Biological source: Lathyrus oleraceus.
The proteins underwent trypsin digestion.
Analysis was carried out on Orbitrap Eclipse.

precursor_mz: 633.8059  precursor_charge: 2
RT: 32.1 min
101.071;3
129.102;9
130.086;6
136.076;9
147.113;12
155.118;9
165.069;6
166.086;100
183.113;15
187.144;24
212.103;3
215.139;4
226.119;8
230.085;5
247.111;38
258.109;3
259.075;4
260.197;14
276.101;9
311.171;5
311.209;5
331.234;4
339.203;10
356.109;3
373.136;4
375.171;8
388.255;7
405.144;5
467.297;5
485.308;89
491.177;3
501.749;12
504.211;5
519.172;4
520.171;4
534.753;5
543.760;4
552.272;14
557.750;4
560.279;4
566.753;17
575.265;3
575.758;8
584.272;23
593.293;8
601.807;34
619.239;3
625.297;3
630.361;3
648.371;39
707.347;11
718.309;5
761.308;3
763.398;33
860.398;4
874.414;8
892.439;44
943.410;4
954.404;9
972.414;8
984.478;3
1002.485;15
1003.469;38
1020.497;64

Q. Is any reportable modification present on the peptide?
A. Yes, this peptide carries oxidation on M2.

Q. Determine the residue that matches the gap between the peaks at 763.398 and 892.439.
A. Peak-to-peak difference 129.041; matches glutamate (E), residue mass 129.043.

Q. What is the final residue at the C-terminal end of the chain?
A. K = lysine.

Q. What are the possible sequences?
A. VM[+15.9949]QEDYPGALK - 0.99

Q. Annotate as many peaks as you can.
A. 101.071 (Imm-Q) | 129.102 (y_1-H2O) | 130.086 (y_1-NH3) | 136.076 (Imm-Y) | 147.113 (y_1) | 183.113 (b_2-CH4SO) | 226.119 (int(PGA)) | 247.111 (b_2) | 258.109 (int(QE)) | 260.197 (y_2) | 276.101 (int(M[+15.9949]Q)) | 311.171 (b_3-CH4SO) | 331.234 (y_3) | 339.203 (int(PGAL)) | 373.136 (int(QED)) | 375.171 (b_3) | 388.255 (y_4) | 405.144 (int(M[+15.9949]QE)) | 485.308 (y_5) | 501.749 (y_9-H2O++) | 504.211 (b_4) | 520.171 (int(M[+15.9949]QED)) | 552.272 (y_10-CH4SO++) | 575.265 (y_10-H2O++) | 575.758 (y_10-NH3++) | 584.272 (y_10++) | 601.807 (prec-CH4SO++) | 619.239 (b_5) | 625.297 (prec-NH3++) | 648.371 (y_6) | 718.309 (b_6-CH4SO) | 763.398 (y_7) | 892.439 (y_8) | 943.410 (b_9-CH4SO) | 1002.485 (y_9-H2O) | 1003.469 (y_9-NH3) | 1020.497 (y_9)

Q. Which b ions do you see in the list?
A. b2, b3, b4 and b5.

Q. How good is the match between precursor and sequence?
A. Since the calculated m/z is 633.8054, the error works out to +0.8 ppm.

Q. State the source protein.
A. Protein SLOW GREEN 1, chloroplastic (KIW84_061846, A0A9D5A7H0, Pisum sativum), residues 279 to 289.